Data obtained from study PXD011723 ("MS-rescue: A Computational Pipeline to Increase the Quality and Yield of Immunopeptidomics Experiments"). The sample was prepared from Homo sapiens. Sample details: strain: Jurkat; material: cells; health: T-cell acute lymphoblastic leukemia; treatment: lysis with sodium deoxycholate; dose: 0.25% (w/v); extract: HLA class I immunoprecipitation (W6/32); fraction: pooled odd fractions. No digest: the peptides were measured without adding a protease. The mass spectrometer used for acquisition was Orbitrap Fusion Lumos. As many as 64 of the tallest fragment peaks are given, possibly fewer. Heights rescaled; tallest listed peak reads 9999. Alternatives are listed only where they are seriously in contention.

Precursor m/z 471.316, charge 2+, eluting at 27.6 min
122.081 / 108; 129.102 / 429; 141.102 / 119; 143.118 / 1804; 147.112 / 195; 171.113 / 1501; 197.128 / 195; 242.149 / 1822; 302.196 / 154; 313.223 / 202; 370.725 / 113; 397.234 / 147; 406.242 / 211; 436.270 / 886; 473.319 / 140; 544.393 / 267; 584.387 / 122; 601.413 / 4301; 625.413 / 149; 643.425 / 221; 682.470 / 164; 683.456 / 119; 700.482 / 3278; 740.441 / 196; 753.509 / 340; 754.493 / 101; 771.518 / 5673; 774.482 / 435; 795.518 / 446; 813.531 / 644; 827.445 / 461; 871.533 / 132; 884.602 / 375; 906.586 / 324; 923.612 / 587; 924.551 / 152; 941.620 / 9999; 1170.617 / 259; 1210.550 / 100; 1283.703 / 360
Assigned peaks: 147.11 (y1 +K), 544.39 (y4 +LRK), 601.41 (y5 +G), 700.48 (y6 +V), 771.52 (y7 +A), 884.60 (y8 +L), 171.11 (b2 +GL), 242.15 (b3 +A), 795.52 (b8), 129.10 (y1-H2O), 584.39 (y5-NH3), 683.46 (y6-NH3), 754.49 (y7-NH3), 143.12 (a2), 941.62 (precursor)
Hits:
1. GLAVGLRKK, 99%
Modified residues: none; Elemental formula: C42H80N14O10; Calculated mass: 940.6182 Da; Cleavages seen: 6 of 8; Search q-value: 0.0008; Source protein: Cytoskeleton-associated protein 5 (CKAP5, Q14008); Protein positions: 346-354; Organism: Homo sapiens; Precursor neutral mass: 940.617 Da; Order taken from the database: L6-K8